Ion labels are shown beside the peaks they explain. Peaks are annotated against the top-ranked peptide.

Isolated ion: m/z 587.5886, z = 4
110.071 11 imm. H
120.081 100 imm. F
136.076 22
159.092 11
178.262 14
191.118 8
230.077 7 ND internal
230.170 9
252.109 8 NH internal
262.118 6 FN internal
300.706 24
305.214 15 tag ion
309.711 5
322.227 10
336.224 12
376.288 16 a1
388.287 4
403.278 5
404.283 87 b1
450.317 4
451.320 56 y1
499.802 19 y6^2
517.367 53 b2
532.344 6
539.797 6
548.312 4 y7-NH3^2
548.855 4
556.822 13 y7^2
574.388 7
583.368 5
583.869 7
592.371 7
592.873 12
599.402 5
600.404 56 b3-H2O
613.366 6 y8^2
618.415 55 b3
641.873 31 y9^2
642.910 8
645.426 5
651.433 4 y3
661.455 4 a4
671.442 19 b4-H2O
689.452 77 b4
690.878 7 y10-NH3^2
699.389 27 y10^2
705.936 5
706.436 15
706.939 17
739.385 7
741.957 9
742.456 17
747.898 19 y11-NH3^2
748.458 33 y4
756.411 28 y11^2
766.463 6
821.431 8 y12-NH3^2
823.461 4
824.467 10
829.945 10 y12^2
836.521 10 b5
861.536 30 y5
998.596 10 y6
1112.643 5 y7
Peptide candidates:
1. (+304.21)-VITAFNDGLNHLD(-18.01)SLK(+304.21)	85%
Chemical formula: C94[13C]14H173N23[15N]4O30; Order not shown by the fragments: S14-L15

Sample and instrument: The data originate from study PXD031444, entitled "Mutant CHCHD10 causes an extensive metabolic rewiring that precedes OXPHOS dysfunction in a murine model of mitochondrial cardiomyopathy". In terms of species, the sample is from Mus musculus. Conditions of this sample: material: heart. Digestion enzyme: trypsin. Acquisition details: instrument Orbitrap Fusion Lumos, fragmentation HCD.